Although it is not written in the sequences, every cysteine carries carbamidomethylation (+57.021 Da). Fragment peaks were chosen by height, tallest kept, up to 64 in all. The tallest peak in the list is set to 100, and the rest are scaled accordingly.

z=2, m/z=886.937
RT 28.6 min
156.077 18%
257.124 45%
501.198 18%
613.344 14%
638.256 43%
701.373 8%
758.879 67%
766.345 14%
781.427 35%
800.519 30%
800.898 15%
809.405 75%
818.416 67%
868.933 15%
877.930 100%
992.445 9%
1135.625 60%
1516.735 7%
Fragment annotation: {"y1 +H": 156.077, "y2 +T": 257.124, "y4 +ED": 501.198, "y5 +H": 638.256, "y6 +K": 766.345, "y8 +PE": 992.445, "b6": 613.344, "b8 +PA": 781.427, "b11 +PEK": 1135.625, "b13^2 +HE": 701.373, "b14 +D": 1516.735, "b14^2": 758.879, "b15^2 +T": 809.405, "b15-NH3^2": 800.898, "precursor-H2O^2": 877.930}
Peptide call: RIQAGSPAPEKHEDTH
P(correct): 99%
PTMs: none; Theoretical neutral mass: 1771.8602 Da; Explained intensity: 83%; Bond coverage: 8 of 15; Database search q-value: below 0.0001; Species: Pseudomonas putida; Precursor neutral mass: 1771.859 Da

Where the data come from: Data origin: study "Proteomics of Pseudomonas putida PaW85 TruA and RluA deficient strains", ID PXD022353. The sample was obtained from Pseudomonas putida KT2440. Sample conditions: strain: PaW85 (KT2440 isogenic); material: whole cells; genotype: wild type; medium: M9 glucose + casamino acids; time: mid-log phase. Proteins were proteolysed with trypsin. Instrument | LTQ Orbitrap XL.